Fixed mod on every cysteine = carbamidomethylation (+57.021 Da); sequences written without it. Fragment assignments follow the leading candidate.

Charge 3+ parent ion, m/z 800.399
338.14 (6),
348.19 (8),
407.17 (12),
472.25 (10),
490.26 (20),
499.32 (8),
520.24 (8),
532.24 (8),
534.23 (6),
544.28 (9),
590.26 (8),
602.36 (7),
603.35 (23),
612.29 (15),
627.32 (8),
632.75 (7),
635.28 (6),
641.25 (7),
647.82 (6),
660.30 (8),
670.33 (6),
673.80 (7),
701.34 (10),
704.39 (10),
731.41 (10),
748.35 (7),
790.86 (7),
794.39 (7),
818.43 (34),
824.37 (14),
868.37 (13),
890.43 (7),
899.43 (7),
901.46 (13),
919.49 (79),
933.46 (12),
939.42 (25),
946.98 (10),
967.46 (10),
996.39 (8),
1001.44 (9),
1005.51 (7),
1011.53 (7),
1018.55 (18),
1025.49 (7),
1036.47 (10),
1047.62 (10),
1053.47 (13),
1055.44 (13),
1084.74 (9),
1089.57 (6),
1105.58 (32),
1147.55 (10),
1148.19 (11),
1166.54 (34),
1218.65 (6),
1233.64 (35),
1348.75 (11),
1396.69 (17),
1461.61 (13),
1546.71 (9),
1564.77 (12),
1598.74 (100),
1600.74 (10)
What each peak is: 472.25: y4-H2O; 490.26: y4; 520.24: b5; 544.28: y10-H2O^2; 603.35: y5; 704.39: y6; 794.39: precursor-H2O^3; 818.43: y7; 868.37: b8; 901.46: y8-H2O; 919.49: y8; 939.42: b9; 1005.51: y19-NH3^2; 1018.55: y9; 1053.47: b10; 1105.58: y10; 1166.54: b11; 1233.64: y12
Proposed peptide: IGSDFSFNANIGASVTNTLTNQK (confidence 0.99)
PTMs: none
Monoisotopic mass: 2398.1765 Da
Backbone bonds with an ion: 12 of 22
Protein: TonB-linked outer membrane protein, SusC/RagA family (SAMN05444388_10228, A0A1M5IBV6)
Residues: 514-536
Species: Flavobacterium johnsoniae
Precursor neutral mass: 2398.175 Da
Stretches of unproven order: I1-F5, S6-N8, G12-A13, T20-K23

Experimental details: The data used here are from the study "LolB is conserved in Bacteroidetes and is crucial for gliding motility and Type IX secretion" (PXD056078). Origin (species): Flavobacterium johnsoniae. Cleaved with trypsin. The instrument in this experiment was timsTOF Pro.